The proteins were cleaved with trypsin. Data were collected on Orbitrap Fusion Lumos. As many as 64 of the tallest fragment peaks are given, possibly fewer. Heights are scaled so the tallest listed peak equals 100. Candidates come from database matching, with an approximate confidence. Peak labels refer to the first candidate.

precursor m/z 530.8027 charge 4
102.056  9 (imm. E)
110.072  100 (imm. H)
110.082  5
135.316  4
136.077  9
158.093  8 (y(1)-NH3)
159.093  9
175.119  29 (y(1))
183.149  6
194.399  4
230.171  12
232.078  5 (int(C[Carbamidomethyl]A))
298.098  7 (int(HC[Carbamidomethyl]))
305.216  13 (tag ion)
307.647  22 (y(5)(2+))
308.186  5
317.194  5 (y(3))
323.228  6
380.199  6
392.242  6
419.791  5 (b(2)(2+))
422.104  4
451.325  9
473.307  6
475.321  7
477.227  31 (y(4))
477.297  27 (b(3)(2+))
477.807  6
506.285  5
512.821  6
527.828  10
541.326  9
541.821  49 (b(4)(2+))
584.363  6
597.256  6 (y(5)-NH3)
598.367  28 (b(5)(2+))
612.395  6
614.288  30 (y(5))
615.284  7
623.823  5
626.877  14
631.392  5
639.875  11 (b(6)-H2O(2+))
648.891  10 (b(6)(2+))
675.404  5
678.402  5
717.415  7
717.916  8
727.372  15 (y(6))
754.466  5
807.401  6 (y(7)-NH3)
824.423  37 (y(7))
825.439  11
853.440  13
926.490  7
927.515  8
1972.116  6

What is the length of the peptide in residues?
Residue count: 13.

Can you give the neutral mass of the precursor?
2119.182 Da; that is (m/z − 1.00728) times 4.

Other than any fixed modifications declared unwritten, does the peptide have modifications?
Yes, report a TMTpro tag on the N-terminus, a TMTpro tag on K2 and carbamidomethylation on C10.

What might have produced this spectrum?
[TMTpro]-TK[TMTpro]DELTPLHC[Carbamidomethyl]AAR [0.99]

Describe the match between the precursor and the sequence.
The deviation from the calculated m/z of 530.7999 is +5.3 ppm.

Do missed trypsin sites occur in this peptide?
1, C-terminal to K2.